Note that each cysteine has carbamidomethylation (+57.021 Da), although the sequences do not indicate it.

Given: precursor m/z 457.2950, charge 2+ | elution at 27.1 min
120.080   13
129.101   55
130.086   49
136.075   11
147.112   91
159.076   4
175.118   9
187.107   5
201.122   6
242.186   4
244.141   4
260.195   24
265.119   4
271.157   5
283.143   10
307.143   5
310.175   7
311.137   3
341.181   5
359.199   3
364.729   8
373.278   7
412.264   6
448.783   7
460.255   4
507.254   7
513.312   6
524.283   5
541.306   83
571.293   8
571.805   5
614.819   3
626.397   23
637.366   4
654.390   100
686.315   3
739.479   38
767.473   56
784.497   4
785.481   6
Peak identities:
mz,ion
147.112,y1
260.195,y2
373.278,y3
412.264,b4
541.306,b5
271.157,b5++
654.390,b6
767.473,b7
129.101,y1-H2O
130.086,y1-NH3
242.186,y2-H2O
524.283,b5-NH3
637.366,b6-NH3
513.312,a5
626.397,a6
739.479,a7
448.783,precursor-NH3++
Proposed sequence: RAIAELIK (tentative); RAIAELLK (tentative)
These differ only by I and L, which have the same mass.
Measured neutral mass: 912.575 Da

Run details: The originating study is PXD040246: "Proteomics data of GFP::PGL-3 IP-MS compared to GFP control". The sample under study is from Caenorhabditis elegans. Sample details: material: embryos; treatment: heat stress (26 °C); extract: GFP-Trap immunoprecipitation. Proteolysis: trypsin. Recorded with HCD fragmentation (instrument: Orbitrap Exploris 480).